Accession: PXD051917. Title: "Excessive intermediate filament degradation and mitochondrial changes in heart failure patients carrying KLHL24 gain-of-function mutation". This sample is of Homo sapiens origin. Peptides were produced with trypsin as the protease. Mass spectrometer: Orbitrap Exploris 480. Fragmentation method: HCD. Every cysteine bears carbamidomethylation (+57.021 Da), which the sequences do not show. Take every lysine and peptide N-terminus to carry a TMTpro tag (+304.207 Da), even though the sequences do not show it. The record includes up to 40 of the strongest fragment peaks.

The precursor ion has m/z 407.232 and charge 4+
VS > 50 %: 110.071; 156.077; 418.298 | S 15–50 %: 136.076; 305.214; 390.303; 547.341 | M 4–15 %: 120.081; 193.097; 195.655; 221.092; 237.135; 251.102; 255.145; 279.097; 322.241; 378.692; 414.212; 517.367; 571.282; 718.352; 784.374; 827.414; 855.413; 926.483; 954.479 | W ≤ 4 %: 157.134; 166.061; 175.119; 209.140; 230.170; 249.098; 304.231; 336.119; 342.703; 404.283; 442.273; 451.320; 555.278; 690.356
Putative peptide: IVALDRDFHVH
Chance of being right: 0.60
Alternative assignments: none close
Precursor neutral mass: 1624.899 Da
Labelled peaks:
| m/z | ion |
|---|---|
| 156.08 | y1 |
| 255.15 | y2 |
| 555.28 | y9(2+) |
| 418.30 | b1 |
| 517.37 | b2 |
| 237.14 | y2-H2O |
| 390.30 | a1 |
| 110.07 | imm. H |
| 120.08 | imm. F |
| 305.21 | tag ion |